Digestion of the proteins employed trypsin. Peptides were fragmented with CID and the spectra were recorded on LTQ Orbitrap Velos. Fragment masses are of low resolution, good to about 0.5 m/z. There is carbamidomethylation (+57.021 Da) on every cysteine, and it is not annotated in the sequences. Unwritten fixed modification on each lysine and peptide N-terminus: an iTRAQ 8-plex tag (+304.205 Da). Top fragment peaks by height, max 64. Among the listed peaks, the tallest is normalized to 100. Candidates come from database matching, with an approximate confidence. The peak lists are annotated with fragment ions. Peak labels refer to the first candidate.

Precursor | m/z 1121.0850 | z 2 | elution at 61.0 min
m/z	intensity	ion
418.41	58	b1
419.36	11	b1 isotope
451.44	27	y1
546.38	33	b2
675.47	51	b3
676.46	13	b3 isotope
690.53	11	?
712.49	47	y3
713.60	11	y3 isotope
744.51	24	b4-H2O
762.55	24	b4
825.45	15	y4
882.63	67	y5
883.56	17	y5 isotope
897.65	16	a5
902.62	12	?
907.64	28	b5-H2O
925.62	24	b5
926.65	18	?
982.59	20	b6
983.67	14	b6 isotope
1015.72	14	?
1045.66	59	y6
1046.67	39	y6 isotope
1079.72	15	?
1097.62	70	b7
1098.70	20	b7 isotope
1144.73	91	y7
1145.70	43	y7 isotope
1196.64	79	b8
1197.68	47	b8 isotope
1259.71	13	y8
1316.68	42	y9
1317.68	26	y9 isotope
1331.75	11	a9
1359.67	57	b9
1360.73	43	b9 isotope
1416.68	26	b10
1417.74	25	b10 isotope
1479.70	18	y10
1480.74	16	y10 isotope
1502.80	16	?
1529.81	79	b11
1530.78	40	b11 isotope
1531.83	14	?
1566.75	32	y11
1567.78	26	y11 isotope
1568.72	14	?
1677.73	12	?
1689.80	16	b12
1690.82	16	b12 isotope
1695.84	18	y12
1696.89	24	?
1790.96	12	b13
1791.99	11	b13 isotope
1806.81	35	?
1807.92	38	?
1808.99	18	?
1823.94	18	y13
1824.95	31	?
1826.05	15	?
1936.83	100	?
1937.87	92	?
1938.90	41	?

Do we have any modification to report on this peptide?
No modification to report.

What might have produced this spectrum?
  IQESYGDVYGICTK, confident, 99%

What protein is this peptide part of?
Plasma membrane calcium-transporting ATPase 1 (Atp2b1, P11505, Rattus norvegicus), residues 49 to 62.

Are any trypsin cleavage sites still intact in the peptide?
Missed sites: 0.

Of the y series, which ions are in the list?
y1, y3, y4, y5, y6, y7, y8, y9, y10, y11, y12 and y13.